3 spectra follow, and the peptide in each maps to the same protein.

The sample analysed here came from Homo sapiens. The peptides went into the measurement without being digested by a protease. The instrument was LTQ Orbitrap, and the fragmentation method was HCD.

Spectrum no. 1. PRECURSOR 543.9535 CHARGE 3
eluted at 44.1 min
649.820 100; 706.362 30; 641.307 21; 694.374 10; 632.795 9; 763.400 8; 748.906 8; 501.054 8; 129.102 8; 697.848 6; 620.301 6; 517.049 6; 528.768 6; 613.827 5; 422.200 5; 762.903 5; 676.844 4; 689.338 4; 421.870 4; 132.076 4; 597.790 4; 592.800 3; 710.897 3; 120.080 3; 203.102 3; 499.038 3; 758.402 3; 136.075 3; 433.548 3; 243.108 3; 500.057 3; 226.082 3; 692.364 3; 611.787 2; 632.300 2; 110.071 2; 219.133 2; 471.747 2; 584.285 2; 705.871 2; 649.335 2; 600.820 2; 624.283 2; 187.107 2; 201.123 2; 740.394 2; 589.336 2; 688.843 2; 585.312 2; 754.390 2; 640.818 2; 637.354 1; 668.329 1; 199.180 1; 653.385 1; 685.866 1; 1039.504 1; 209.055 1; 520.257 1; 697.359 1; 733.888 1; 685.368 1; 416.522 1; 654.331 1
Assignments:
* 201.123 = y2-H2O
* 219.133 = y2
* 226.082 = b2-NH3
* 243.108 = b2
* 637.354 = y10²⁺
* 640.818 = b10-H2O²⁺
* 641.307 = b10-NH3²⁺
* 649.820 = b10²⁺
* 685.368 = y11-H2O²⁺
* 685.866 = y11-NH3²⁺
* 694.374 = y11²⁺
* 697.359 = b11-H2O²⁺
* 697.848 = b11-NH3²⁺
* 706.362 = b11²⁺
* 754.390 = b12-NH3²⁺
* 758.402 = y12²⁺
* 762.903 = b12²⁺
* 763.400 = b12²⁺+i
Suggested sequence: NQNIRTWRNDLIS
Confidence: very high, 99%

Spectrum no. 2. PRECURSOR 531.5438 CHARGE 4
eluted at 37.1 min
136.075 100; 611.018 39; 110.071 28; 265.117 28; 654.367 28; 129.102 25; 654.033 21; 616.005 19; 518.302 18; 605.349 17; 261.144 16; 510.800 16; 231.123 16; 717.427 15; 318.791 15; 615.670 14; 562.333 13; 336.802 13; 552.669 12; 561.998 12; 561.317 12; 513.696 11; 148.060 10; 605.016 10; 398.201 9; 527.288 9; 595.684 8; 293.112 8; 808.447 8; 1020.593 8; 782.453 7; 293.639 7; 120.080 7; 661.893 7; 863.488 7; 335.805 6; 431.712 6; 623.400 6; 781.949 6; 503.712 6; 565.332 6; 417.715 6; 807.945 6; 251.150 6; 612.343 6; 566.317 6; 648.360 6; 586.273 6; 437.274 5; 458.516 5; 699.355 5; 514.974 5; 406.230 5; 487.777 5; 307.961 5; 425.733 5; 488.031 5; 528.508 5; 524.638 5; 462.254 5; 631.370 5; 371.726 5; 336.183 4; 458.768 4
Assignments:
* 110.071 = immonium H
* 136.075 = immonium Y
* 148.060 = y1
* 251.150 = internal-HL
* 261.144 = y2
* 265.117 = a2
* 293.112 = b2
* 293.639 = b4²⁺
* 398.201 = y3
* 431.712 = b6²⁺
* 458.516 = y15⁴⁺
* 458.768 = y15⁴⁺+i
* 510.800 = y9²⁺
* 527.288 = parent-NH3⁴⁺
* 565.332 = y14³⁺
* 566.317 = y10-NH3²⁺
* 586.273 = b4
* 611.018 = y15³⁺
* 623.400 = internal-PGRLAK
* 631.370 = y11²⁺
* 654.033 = y16³⁺
* 654.367 = y16³⁺+i
* 699.355 = b5
* 1020.593 = y9
Suggested sequence: YEHRIYLQPGRLAKHLE
Confidence: very high, 99%

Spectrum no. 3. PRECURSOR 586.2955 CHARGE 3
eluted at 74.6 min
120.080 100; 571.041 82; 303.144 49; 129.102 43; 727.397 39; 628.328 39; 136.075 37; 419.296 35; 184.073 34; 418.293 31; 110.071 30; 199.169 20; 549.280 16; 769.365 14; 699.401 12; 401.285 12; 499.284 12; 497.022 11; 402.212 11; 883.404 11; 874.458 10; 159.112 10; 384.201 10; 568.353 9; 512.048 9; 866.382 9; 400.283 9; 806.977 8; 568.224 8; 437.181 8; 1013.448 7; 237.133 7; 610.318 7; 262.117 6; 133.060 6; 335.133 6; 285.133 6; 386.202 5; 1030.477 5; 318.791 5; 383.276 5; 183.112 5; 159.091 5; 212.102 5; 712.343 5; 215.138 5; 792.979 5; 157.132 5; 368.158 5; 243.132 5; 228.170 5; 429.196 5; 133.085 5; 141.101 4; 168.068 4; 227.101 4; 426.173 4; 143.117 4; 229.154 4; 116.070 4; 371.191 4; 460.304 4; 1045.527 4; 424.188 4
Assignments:
* 110.071 = immonium H
* 120.080 = b3-H2O²⁺
* 136.075 = immonium Y
* 183.112 = b2-NH3
* 215.138 = internal-EL-CO
* 237.133 = internal-VH
* 243.132 = internal-EL
* 262.117 = internal-FN
* 285.133 = y2-H2O
* 303.144 = y2
* 335.133 = internal-NGY
* 368.158 = internal-GYF
* 371.191 = internal-AGEL
* 384.201 = y3-H2O
* 386.202 = b4
* 402.212 = y3
* 429.196 = internal-GELE
* 499.284 = b5
* 549.280 = y4
* 610.318 = b6-H2O
* 628.328 = b6
* 699.401 = a7
* 712.343 = y5
* 727.397 = b7
* 769.365 = y6
* 866.382 = y7-NH3
* 874.458 = b8
* 883.404 = y7
* 1013.448 = y8-NH3
* 1030.477 = y8
* 1045.527 = b10
Suggested sequence: KAGELEVFNGYFVHF
Confidence: very high, 99%

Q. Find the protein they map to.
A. Inter-alpha-trypsin inhibitor heavy chain H2 (ITIH2, P19823).

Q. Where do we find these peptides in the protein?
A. YEHRIYLQPGRLAKHLE (194-210), KAGELEVFNGYFVHF (284-298), NQNIRTWRNDLIS (352-364).

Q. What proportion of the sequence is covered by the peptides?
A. 45 of 946 residues covered (5%).